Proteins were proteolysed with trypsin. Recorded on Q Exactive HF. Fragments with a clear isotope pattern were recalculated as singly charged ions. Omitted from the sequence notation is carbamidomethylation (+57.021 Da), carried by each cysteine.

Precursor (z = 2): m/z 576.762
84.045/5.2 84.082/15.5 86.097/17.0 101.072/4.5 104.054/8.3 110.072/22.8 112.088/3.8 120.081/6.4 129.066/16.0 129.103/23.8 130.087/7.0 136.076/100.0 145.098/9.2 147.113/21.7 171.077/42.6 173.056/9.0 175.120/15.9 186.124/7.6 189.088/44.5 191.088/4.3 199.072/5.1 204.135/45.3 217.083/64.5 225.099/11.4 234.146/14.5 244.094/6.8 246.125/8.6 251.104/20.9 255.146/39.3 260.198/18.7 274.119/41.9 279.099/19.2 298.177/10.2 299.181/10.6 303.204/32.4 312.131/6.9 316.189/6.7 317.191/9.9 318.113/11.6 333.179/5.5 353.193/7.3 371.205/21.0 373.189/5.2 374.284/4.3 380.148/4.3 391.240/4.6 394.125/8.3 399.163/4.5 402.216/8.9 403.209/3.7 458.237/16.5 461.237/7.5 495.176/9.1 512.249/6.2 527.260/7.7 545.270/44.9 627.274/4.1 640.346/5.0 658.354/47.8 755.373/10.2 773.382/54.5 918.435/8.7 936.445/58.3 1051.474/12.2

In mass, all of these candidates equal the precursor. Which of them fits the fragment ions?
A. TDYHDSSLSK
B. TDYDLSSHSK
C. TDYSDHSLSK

B

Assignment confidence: 0.99
Ions assigned: K-NH3 immonium at 84.08 | L/I immonium at 86.10 | H immonium at 110.07 | y1-H2O at 129.10 | y1-NH3 at 130.09 | Y immonium at 136.08 | y1 at 147.11 | a2 at 189.09 | b2-H2O at 199.07 | b2 at 217.08 | SH internal at 225.10 | y2 at 234.15 | DY-CO internal at 251.10 | DY internal at 279.10 | SSH internal at 312.13 | y3-H2O at 353.19 | y3 at 371.21 | b3 at 380.15 | DYD internal at 394.13 | SSHS internal at 399.16 | y4 at 458.24 | b4 at 495.18 | y5-H2O at 527.26 | y5 at 545.27 | y6-H2O at 640.35 | y6 at 658.35 | y7-H2O at 755.37 | y7 at 773.38 | y8-H2O at 918.44 | y8 at 936.45 | y9 at 1051.47